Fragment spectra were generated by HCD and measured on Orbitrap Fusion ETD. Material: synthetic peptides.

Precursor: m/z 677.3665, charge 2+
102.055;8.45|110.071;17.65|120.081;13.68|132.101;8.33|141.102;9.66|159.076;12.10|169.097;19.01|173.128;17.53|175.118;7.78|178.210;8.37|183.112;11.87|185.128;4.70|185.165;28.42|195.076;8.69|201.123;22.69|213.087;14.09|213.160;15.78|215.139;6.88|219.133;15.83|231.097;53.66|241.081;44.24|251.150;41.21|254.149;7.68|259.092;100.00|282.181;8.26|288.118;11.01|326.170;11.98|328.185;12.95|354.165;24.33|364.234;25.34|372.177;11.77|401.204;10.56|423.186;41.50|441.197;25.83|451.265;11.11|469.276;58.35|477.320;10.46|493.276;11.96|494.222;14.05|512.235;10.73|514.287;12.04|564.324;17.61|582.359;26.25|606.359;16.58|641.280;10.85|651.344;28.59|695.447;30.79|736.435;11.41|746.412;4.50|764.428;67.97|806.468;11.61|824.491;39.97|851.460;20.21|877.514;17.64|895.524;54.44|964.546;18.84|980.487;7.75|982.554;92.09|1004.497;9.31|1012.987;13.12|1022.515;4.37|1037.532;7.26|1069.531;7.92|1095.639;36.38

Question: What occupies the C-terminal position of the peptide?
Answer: Leucine or isoleucine, i.e. L/I.

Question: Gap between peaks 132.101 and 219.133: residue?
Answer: Spacing 87.032 -> serine (S), residue mass 87.032.

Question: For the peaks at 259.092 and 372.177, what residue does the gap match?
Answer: That is a gap of 113.085, so it matches leucine or isoleucine (L/I) (residue mass 113.084).

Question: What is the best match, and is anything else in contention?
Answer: EELSAELLHLSL (near certain)

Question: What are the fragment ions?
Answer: {"a1": 102.055, "imm(H)": 110.071, "y1": 132.101, "internal SA": 159.076, "y2-H2O": 201.123, "y2": 219.133, "a2": 231.097, "b2-H2O": 241.081, "internal LH": 251.150, "b2": 259.092, "internal SAE": 288.118, "b3-H2O": 354.165, "internal LLH": 364.234, "b3": 372.177, "internal ELSA": 401.204, "b4-H2O": 441.197, "y4-H2O": 451.265, "y4": 469.276, "internal LLHL": 477.320, "internal ELLH": 493.276, "b5-H2O": 512.235, "y5": 582.359, "b6-H2O": 641.280, "y6": 695.447, "y7-H2O": 806.468, "y7": 824.491, "y8-H2O": 877.514, "y8": 895.524, "y9-H2O": 964.546, "y9": 982.554, "b9-H2O": 1004.497, "b9": 1022.515, "y10": 1095.639}

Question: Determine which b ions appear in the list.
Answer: b2, b3 and b9.

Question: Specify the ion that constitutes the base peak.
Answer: Ion b2 is the peak at m/z 259.092: the first 2 residues (EE), charge 1+.